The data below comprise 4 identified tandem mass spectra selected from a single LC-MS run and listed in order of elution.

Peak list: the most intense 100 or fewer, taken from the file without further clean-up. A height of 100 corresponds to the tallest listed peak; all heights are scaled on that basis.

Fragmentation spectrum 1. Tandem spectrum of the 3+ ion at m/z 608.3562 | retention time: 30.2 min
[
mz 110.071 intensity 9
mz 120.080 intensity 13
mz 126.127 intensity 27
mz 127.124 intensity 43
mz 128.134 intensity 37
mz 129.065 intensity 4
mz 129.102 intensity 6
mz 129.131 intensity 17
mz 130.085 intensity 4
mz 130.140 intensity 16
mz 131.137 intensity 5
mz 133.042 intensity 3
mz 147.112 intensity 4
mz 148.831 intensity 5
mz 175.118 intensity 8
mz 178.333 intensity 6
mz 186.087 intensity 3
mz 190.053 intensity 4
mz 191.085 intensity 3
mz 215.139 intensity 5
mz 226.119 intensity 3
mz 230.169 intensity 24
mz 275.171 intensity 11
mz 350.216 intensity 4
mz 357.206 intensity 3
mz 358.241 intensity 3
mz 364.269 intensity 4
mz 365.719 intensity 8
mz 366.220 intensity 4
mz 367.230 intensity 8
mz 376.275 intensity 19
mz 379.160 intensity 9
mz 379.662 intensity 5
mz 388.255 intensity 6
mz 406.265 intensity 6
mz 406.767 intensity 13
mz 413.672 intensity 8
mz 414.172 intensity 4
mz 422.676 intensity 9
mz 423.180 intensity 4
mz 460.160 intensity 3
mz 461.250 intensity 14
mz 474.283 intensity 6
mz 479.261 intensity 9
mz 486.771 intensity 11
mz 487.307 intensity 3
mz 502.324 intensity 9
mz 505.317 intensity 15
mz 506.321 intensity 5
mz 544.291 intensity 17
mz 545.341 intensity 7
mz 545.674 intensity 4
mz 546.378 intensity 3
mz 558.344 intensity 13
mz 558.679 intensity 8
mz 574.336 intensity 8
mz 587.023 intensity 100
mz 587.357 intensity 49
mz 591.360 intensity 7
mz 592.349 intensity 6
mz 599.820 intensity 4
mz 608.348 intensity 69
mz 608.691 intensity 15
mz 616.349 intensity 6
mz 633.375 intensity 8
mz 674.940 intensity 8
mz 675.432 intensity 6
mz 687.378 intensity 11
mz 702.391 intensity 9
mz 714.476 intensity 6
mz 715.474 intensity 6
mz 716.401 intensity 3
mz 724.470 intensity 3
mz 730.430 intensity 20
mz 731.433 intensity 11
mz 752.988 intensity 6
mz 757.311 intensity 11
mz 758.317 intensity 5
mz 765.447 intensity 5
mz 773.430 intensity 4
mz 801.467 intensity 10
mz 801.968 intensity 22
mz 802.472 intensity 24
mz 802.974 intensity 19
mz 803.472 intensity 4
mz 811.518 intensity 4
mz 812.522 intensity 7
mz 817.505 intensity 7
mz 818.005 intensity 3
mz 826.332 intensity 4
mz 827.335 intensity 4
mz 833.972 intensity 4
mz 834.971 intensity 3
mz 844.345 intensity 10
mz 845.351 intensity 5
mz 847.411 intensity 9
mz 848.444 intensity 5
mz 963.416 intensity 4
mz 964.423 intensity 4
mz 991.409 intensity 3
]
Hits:
  [Acetyl]-M[Oxidation]EGVEEK[TMT6plex]K[TMT6plex]K[TMT6plex] 90%
Modifications: acetylation on the N-terminus, oxidation on M1, a TMT 6/10/11-plex tag on K7, a TMT 6/10/11-plex tag on K8 and a TMT 6/10/11-plex tag on K9; Molecular formula: C71[13C]12H142N15[15N]3O24S; Organism: Homo sapiens
Fragment matches:
376.275  y1 +K[TMT6plex]
674.940  y5²⁺
724.470  y6²⁺ +V
752.988  y7²⁺ +G
502.324  y7³⁺
817.505  y8²⁺ +E
545.341  y8³⁺
190.053  b1 +[Acetyl]-M[Oxidation]
715.474  y6-H2O²⁺
587.023  parent-CH4SO³⁺
230.169  tag ion
126.127  reporter
127.124  reporter
128.134  reporter
129.131  reporter
130.140  reporter
131.137  reporter
545.674  y8³⁺ isotope
587.357  parent-CH4SO³⁺ isotope
818.005  y8²⁺ isotope

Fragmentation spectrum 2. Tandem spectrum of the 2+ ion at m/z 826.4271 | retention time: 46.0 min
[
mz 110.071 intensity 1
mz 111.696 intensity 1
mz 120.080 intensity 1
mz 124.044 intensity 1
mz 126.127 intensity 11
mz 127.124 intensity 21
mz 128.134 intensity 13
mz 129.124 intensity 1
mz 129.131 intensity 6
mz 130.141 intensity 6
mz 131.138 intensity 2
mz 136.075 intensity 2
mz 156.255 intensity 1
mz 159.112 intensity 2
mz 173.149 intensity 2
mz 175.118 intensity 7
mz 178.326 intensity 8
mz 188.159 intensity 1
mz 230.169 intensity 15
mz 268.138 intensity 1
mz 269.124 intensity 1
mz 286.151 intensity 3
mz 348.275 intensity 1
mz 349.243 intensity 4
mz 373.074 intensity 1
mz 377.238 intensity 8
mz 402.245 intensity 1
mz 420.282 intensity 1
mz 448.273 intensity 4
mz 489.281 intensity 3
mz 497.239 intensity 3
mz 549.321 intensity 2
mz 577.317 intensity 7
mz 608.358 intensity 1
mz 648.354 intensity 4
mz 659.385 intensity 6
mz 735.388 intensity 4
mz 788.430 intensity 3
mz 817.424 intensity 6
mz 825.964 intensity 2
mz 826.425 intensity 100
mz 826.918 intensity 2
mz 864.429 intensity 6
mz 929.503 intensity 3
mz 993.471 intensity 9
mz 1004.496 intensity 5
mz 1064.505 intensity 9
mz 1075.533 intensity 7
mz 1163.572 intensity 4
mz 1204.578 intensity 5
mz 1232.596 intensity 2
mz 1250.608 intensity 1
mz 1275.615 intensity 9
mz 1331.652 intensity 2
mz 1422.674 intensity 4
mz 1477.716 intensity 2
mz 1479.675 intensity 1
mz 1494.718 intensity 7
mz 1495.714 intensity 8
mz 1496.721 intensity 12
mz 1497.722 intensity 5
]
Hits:
  [TMT6plex]-FAEASEEAVSVQR 99%
Modifications: a TMT 6/10/11-plex tag on the N-terminus; Molecular formula: C68[13C]4H115N18[15N]O25; Organism: Homo sapiens
Fragment matches:
175.118  y1 +R
402.245  y3 +VQ
489.281  y4 +S
659.385  y6 +AV
788.430  y7 +E
1004.496  y9 +SE
1075.533  y10 +A
1204.578  y11 +E
1275.615  y12 +A
377.238  b1 +[TMT6plex]-F
448.273  b2 +A
577.317  b3 +E
648.354  b4 +A
735.388  b5 +S
864.429  b6 +E
993.471  b7 +E
1064.505  b8 +A
1163.572  b9 +V
1250.608  b10 +S
286.151  y2-NH3
1232.596  b10-H2O
1331.652  b11-H2O
349.243  a1
420.282  a2
549.321  a3
817.424  parent-H2O²⁺
826.425  parent²⁺
120.080  immonium F
230.169  tag ion
126.127  reporter
127.124  reporter
128.134  reporter
129.131  reporter
130.141  reporter
131.138  reporter

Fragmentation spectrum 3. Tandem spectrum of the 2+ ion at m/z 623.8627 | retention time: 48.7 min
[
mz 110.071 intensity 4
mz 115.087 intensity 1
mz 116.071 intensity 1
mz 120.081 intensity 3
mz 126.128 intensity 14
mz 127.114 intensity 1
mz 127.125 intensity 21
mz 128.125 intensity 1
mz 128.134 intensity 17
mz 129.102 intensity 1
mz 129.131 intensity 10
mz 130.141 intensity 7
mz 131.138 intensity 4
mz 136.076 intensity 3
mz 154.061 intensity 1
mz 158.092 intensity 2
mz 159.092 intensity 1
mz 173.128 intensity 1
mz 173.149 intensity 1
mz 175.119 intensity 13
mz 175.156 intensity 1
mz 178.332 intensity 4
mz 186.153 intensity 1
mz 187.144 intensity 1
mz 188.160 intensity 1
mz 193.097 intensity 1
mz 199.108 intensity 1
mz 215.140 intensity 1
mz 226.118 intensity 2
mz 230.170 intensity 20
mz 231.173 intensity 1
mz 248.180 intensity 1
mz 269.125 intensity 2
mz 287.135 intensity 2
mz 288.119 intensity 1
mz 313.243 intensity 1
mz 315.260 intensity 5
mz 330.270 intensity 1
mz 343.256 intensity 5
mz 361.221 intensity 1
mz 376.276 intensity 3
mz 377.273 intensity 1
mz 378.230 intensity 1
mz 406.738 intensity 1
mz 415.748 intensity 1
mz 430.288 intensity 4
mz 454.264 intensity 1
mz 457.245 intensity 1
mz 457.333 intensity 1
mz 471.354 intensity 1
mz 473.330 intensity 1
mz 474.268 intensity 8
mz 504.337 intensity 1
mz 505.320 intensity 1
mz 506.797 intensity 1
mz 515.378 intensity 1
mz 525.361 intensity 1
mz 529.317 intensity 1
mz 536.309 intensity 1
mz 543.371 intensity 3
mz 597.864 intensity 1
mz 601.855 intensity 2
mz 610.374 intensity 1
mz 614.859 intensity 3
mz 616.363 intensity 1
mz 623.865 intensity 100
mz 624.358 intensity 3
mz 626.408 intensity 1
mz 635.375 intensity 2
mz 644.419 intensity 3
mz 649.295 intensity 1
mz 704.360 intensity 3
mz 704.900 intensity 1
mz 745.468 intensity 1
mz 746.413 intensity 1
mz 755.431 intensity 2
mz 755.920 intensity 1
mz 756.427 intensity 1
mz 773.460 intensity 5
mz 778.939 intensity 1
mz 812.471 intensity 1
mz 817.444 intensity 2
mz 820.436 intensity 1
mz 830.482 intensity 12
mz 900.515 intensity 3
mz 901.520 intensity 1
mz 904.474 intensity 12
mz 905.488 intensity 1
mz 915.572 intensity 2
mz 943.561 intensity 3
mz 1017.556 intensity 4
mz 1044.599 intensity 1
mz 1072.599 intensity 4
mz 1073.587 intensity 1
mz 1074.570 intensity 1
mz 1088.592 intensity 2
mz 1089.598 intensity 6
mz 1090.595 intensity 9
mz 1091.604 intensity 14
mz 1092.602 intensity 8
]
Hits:
  [TMT6plex]-ISITEGIER 99%
Modifications: a TMT 6/10/11-plex tag on the N-terminus; Molecular formula: C51[13C]4H96N13[15N]O18; Organism: Homo sapiens
Fragment matches:
175.119  y1 +R
474.268  y4 +GIE
704.360  y6 +TE
817.444  y7 +I
904.474  y8 +S
343.256  b1 +[TMT6plex]-I
430.288  b2 +S
543.371  b3 +I
644.419  b4 +T
773.460  b5 +E
830.482  b6 +G
943.561  b7 +I
158.092  y1-NH3
287.135  y2-NH3
457.245  y4-NH3
525.361  b3-H2O
626.408  b4-H2O
812.471  b6-H2O
315.260  a1
515.378  a3
745.468  a5
915.572  a7
614.859  parent-H2O²⁺
623.865  parent²⁺
187.144  internal-IT-CO
215.140  internal-IT
288.119  internal-TEG
230.170  tag ion
126.128  reporter
127.125  reporter
128.125  reporter
128.134  reporter
129.131  reporter
130.141  reporter
131.138  reporter
231.173  tag ion isotope

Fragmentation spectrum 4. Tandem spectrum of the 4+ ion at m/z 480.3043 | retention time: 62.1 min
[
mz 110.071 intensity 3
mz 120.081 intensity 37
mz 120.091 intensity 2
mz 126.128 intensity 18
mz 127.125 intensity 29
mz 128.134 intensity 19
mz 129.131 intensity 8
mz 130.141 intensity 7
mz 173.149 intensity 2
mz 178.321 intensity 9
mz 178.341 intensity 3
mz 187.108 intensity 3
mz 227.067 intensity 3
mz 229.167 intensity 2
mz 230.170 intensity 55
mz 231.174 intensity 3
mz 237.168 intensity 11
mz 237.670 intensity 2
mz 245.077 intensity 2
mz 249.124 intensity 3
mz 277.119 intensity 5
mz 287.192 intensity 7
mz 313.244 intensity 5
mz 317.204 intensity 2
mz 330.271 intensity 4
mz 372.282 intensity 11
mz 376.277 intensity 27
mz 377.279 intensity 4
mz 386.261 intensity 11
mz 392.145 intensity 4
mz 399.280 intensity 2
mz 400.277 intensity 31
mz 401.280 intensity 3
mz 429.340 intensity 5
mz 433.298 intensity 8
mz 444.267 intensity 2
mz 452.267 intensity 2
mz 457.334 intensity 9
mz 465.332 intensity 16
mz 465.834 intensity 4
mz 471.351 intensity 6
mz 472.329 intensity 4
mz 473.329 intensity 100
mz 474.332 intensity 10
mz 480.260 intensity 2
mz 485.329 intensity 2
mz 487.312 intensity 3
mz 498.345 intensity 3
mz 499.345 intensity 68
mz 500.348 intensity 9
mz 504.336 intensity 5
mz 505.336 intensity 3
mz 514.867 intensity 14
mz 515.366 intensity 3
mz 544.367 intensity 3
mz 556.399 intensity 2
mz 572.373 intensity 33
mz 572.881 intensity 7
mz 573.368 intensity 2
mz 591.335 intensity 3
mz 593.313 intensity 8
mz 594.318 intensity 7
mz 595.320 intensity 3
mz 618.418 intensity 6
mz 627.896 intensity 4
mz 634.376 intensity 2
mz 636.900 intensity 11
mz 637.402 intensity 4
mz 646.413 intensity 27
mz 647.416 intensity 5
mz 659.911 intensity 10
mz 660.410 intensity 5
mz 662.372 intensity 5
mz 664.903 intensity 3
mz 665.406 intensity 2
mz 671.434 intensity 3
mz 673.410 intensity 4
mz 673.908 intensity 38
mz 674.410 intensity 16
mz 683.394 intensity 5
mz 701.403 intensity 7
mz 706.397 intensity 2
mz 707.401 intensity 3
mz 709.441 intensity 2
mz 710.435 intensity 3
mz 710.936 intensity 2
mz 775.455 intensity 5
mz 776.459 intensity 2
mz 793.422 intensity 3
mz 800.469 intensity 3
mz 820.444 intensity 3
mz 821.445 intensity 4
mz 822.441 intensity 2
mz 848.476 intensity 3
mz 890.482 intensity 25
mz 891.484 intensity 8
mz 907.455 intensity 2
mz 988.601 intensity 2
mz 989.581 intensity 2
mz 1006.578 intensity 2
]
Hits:
  [TMT6plex]-GIVFEDVK[TMT6plex]VPK[TMT6plex] 99%
Modifications: a TMT 6/10/11-plex tag on the N-terminus, a TMT 6/10/11-plex tag on K8 and a TMT 6/10/11-plex tag on K11; Molecular formula: C82[13C]12H155N16[15N]3O22; Organism: Homo sapiens
Fragment matches:
376.277  y1 +K[TMT6plex]
473.329  y2 +P
237.168  y2²⁺
465.332  y4²⁺ +K[TMT6plex]V
514.867  y5²⁺ +V
572.373  y6²⁺ +D
636.900  y7²⁺ +E
710.435  y8²⁺ +F
287.192  b1 +[TMT6plex]-G
400.277  b2 +I
499.345  b3 +V
646.413  b4 +F
775.455  b5 +E
890.482  b6 +D
673.908  b8²⁺ +VK[TMT6plex]
627.896  y7-H2O²⁺
664.903  b8-H2O²⁺
372.282  a2
471.351  a3
618.418  a4
227.067  internal-ED-H2O
245.077  internal-ED
249.124  internal-FE-CO
277.119  internal-FE
392.145  internal-FED
429.340  internal-VK[TMT6plex]-CO
457.334  internal-VK[TMT6plex]
556.399  internal-VK[TMT6plex]V
671.434  internal-DVK[TMT6plex]V
701.403  internal-EDVK[TMT6plex]
120.081  immonium F
230.170  tag ion
126.128  reporter
127.125  reporter
128.134  reporter
129.131  reporter
130.141  reporter
231.174  tag ion isotope
237.670  y2²⁺ isotope
377.279  y1 isotope
401.280  b2 isotope
465.834  y4²⁺ isotope
474.332  y2 isotope
500.348  b3 isotope
515.366  y5²⁺ isotope
637.402  y7²⁺ isotope
647.416  b4 isotope
665.406  b8-H2O²⁺ isotope
674.410  b8²⁺ isotope
710.936  y8²⁺ isotope
776.459  b5 isotope
891.484  b6 isotope

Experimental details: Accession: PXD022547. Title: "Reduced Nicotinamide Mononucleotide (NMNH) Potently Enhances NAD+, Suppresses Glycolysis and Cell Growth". The specimen is from Homo sapiens. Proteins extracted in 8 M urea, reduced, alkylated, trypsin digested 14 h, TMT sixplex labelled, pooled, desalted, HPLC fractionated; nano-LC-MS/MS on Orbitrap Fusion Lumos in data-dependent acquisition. Sample conditions: material: cultured cells. Protease: trypsin. Fragment spectra were generated by HCD and measured on Orbitrap Fusion Lumos.